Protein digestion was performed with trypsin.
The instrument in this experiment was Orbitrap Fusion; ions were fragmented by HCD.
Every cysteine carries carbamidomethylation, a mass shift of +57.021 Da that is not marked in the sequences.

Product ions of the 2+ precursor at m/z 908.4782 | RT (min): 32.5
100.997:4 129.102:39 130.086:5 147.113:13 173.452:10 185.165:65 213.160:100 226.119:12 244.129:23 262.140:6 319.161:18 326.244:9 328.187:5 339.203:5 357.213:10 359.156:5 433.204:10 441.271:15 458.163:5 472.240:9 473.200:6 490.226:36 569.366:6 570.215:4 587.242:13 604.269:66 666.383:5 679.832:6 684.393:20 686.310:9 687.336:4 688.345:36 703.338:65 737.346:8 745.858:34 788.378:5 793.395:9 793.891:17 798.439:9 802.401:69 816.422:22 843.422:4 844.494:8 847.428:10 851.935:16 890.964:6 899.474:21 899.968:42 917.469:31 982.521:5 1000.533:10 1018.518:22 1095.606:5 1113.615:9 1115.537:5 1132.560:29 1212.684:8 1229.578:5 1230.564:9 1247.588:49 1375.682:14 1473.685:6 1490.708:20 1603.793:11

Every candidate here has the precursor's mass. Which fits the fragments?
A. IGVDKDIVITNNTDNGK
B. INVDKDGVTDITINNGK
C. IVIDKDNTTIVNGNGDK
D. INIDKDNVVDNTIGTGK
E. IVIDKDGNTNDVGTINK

Answer C: IVIDKDNTTIVNGNGDK. The counts of b and y ions that match are 3 for A, 2 for B, 28 for C, 2 for D and 15 for E.

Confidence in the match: near certain, 99%
Labelled peaks: 147.113 -> y1 +K, 262.140 -> y2 +D, 319.161 -> y3 +G, 433.204 -> y4 +N, 490.226 -> y5 +G, 604.269 -> y6 +N, 703.338 -> y7 +V, 816.422 -> y8 +I, 917.469 -> y9 +T, 1018.518 -> y10 +T, 1132.560 -> y11 +N, 1247.588 -> y12 +D, 1375.682 -> y13 +K, 688.345 -> y13++, 1490.708 -> y14 +D, 745.858 -> y14++, 1603.793 -> y15 +I, 802.401 -> y15++, 851.935 -> y16++ +V, 213.160 -> b2 +IV, 326.244 -> b3 +I, 441.271 -> b4 +D, 569.366 -> b5 +K, 684.393 -> b6 +D, 798.439 -> b7 +N, 1000.533 -> b9 +TT, 1113.615 -> b10 +I, 1212.684 -> b11 +V, 129.102 -> y1-H2O, 130.086 -> y1-NH3, 244.129 -> y2-H2O, 473.200 -> y5-NH3, 587.242 -> y6-NH3, 686.310 -> y7-NH3, 1115.537 -> y11-NH3, 1229.578 -> y12-H2O, 1230.564 -> y12-NH3, 679.832 -> y13-NH3++, 1473.685 -> y14-NH3, 737.346 -> y14-NH3++, 793.395 -> y15-H2O++, 793.891 -> y15-NH3++, 843.422 -> y16-NH3++, 666.383 -> b6-H2O, 982.521 -> b9-H2O, 1095.606 -> b10-H2O, 185.165 -> a2, 899.968 -> precursor-NH3++, 328.187 -> int(VID), 357.213 -> int(IDK), 359.156 -> int(DKD), 472.240 -> int(IDKD)